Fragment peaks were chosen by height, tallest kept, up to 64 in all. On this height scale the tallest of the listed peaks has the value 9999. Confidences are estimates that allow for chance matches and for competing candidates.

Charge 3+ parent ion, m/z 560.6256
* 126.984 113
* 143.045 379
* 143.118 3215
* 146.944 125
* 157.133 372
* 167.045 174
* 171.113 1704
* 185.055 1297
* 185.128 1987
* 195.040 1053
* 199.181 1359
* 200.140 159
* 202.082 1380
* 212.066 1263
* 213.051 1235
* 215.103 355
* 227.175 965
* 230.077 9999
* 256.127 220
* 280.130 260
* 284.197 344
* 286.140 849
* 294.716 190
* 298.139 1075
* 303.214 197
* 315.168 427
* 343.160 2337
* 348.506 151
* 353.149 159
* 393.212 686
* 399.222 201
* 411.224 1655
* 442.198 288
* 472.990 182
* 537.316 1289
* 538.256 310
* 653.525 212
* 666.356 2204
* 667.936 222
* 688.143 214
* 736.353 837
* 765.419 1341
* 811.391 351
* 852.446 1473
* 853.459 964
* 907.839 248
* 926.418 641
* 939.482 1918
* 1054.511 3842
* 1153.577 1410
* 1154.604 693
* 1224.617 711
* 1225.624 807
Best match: DNLIAVDSSVESFRK
Est. probability: 99%
Chemical formula: C72H118N20O26 | Mass error: +1.4 ppm | Explained intensity: 78% | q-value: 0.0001 | From protein: Cag pathogenicity island protein (cagA, Q8KZI5) | Residues: 102-116 | Organism: Helicobacter pylori | Neutral mass: 1678.855 Da
Matched peaks: 230.077 (b2); 1054.511 (y9); 143.118 (int AV-CO); 343.160 (b3); 666.356 (y5); 185.128 (int IA); 939.482 (y8); 171.113 (int AV); 852.446 (y7); 1153.577 (y10); 202.082 (a2); 199.181 (int LI-CO); 765.419 (y6); 537.316 (y4); 212.066 (b2-H2O); 213.051 (b2-NH3); 227.175 (int LI); 286.140 (int AVD); 1225.624 (y11 13C); 1224.617 (y11); 315.168 (a3); 157.133 (int IA-CO); 215.103 (int VD); 811.391 (b8-NH3); 284.197 (int IAV); 399.222 (int IAVD); 303.214 (y2)

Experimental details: Peptides were produced with trypsin as the protease.